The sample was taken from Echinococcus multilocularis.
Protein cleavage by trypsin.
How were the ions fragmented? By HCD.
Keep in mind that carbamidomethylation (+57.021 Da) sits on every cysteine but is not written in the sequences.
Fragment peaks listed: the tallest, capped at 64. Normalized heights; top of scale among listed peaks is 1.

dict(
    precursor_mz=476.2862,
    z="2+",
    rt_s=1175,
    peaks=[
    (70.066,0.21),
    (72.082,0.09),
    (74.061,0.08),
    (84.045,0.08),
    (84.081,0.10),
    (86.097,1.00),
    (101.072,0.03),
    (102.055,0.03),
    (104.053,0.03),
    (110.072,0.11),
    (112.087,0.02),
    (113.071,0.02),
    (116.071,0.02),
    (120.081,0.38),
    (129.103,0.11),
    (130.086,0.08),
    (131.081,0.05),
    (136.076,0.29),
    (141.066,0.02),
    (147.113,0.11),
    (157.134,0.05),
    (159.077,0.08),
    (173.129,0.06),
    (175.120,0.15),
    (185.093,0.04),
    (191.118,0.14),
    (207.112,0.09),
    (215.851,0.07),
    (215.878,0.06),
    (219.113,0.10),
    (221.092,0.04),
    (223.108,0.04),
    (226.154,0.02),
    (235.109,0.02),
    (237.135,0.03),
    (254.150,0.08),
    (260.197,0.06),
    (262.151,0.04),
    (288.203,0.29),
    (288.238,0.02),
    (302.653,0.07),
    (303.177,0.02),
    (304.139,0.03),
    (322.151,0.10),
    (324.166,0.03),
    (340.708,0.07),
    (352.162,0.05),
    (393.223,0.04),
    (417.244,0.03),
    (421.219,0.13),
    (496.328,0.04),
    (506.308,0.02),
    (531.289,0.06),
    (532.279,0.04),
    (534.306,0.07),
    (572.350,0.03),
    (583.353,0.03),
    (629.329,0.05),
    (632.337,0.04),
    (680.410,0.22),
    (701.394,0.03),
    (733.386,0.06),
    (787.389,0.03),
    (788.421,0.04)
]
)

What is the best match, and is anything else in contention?
ASLPSHVLK
Estimated probability: 0.99

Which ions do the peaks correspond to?
147.113 y1 | 260.197 y2 | 496.328 y4 | 583.353 y5 | 680.410 y6 | 340.708 y6^2 | 159.077 b2 | 129.103 y1-H2O | 130.086 y1-NH3 | 141.066 b2-H2O | 254.150 b3-H2O | 131.081 a2 | 304.139 int(PSH-H2O) | 322.151 int(PSH) | 324.166 int(SHV) | 421.219 int(PSHV) | 534.306 int(PSHVL) | 70.066 immonium P | 72.082 immonium V | 84.081 immonium K-NH3 | 86.097 immonium L/I | 110.072 immonium H

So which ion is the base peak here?
Ion: immonium L/I. m/z: 86.097. Corresponds to the immonium ion of leucine or isoleucine.

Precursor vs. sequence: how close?
The expected m/z is 476.2847, making the error +3.1 ppm.